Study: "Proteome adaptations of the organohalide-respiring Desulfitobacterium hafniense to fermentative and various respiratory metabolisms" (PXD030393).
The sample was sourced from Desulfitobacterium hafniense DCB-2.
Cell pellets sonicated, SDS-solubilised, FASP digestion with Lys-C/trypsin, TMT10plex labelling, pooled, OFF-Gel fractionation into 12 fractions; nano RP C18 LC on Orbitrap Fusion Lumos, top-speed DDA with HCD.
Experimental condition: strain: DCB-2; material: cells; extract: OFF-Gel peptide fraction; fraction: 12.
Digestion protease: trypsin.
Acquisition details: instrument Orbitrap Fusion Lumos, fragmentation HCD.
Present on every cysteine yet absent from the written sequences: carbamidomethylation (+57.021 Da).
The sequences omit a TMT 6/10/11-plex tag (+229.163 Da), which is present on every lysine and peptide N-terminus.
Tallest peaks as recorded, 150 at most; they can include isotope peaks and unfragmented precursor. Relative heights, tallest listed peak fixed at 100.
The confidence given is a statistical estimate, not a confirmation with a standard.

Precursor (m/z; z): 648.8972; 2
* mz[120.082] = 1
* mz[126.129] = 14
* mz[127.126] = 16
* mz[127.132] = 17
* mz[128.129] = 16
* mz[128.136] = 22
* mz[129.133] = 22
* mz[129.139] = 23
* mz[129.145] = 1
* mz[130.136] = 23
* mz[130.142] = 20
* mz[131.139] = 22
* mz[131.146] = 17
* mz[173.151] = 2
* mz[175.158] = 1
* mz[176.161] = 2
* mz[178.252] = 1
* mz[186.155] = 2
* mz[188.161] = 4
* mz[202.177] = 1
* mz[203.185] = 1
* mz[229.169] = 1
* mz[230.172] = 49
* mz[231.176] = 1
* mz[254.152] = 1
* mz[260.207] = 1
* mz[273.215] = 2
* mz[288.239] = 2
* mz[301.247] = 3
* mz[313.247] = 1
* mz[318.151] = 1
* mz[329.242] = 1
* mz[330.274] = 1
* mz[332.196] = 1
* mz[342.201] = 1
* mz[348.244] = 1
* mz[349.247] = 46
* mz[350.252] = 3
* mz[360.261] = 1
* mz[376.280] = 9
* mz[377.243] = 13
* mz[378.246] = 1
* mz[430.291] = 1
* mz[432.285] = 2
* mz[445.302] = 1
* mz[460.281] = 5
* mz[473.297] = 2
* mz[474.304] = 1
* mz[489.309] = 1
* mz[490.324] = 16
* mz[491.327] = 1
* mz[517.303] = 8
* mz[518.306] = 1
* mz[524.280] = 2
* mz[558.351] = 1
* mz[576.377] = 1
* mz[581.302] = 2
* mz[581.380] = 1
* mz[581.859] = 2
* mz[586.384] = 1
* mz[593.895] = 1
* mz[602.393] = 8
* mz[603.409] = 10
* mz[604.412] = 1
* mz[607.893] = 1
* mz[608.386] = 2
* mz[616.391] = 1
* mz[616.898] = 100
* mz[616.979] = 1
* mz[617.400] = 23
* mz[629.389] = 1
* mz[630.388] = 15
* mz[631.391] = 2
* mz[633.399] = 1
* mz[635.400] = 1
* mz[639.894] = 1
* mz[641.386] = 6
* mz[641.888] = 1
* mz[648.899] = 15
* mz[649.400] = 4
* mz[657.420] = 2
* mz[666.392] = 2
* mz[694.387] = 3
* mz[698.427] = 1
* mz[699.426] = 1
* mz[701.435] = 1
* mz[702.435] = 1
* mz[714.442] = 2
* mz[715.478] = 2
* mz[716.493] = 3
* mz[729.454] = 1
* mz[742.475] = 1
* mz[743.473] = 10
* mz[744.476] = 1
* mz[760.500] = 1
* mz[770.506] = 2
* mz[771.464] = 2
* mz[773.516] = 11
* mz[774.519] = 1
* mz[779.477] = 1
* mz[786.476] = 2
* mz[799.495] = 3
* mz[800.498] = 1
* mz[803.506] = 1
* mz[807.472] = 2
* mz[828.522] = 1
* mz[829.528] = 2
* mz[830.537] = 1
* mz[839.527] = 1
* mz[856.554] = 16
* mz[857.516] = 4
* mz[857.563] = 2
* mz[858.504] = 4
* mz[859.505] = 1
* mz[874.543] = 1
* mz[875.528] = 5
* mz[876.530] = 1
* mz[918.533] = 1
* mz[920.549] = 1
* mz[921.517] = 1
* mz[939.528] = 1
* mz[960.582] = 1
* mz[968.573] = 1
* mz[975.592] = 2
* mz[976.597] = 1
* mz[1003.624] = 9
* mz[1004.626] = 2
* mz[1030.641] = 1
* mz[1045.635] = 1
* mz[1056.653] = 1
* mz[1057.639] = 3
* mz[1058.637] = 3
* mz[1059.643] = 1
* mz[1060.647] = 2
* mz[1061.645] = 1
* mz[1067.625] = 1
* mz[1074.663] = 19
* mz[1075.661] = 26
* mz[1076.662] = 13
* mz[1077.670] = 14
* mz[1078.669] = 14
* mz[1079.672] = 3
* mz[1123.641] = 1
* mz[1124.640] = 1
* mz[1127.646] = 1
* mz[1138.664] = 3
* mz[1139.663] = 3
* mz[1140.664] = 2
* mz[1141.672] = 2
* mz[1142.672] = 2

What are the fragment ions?
120.082 -> imm. F, 126.129 -> reporter ion, 127.126 -> reporter ion, 127.132 -> reporter ion, 128.129 -> reporter ion, 128.136 -> reporter ion, 129.133 -> reporter ion, 129.139 -> reporter ion, 129.145 -> reporter ion, 130.136 -> reporter ion, 130.142 -> reporter ion, 131.139 -> reporter ion, 131.146 -> reporter ion, 230.172 -> whole tag, 231.176 -> whole tag M+1, 318.151 -> M(+15.99)GL internal, 349.247 -> a1, 350.252 -> a1 M+1, 376.280 -> y1, 377.243 -> b1, 378.246 -> b1 M+1, 460.281 -> b2-CH4SO, 473.297 -> y2-NH3, 474.304 -> y2-NH3 M+1, 490.324 -> y2, 491.327 -> y2 M+1, 517.303 -> b3-CH4SO, 518.306 -> b3-CH4SO M+1, 524.280 -> b2, 581.302 -> b3, 586.384 -> y3-NH3, 603.409 -> y3, 604.412 -> y3 M+1, 616.898 -> parent-CH4SO++, 617.400 -> parent-CH4SO++ M+1, 630.388 -> b4-CH4SO, 631.391 -> b4-CH4SO M+1, 639.894 -> parent-H2O++, 648.899 -> parent++, 649.400 -> parent++ M+1, 666.392 -> a4, 694.387 -> b4, 716.493 -> y4, 743.473 -> b5-CH4SO, 744.476 -> b5-CH4SO M+1, 773.516 -> y5, 774.519 -> y5 M+1, 779.477 -> a5, 807.472 -> b5, 856.554 -> y6-CH4SO, 857.516 -> b6-CH4SO, 857.563 -> y6-CH4SO M+1, 920.549 -> y6, 921.517 -> b6

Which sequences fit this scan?
FM(+15.99)GLINK [very high]

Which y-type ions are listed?
y1, y2, y3, y4, y5 and y6.